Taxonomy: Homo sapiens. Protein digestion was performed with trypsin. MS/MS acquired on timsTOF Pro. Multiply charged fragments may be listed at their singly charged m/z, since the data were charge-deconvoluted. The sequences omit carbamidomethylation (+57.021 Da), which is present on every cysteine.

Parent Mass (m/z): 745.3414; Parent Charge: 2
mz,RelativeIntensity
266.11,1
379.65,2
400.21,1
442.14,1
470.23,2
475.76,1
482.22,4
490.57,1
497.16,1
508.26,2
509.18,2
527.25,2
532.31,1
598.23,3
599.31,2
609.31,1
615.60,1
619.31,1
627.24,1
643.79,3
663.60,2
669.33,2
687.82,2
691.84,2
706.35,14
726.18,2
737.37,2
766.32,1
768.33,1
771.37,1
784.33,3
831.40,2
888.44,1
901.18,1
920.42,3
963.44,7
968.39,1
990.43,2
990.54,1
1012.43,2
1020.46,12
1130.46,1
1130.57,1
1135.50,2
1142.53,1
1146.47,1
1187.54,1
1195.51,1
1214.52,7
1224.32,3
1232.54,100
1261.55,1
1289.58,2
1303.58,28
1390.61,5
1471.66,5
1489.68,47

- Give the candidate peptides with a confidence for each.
  1. VSAPDGPCPTGFER (0.99)

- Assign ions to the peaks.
  508.26 (y4), 609.31 (y5 +T), 706.35 (y6 +P), 963.44 (y8 +PC), 482.22 (y8++), 1020.46 (y9 +G), 1232.54 (y11 +PD), 1303.58 (y12 +A), 1390.61 (y13 +S), 470.23 (b5), 527.25 (b6 +G), 784.33 (b8 +PC), 1214.52 (y11-H2O), 766.32 (b8-H2O), 1489.68 (parent)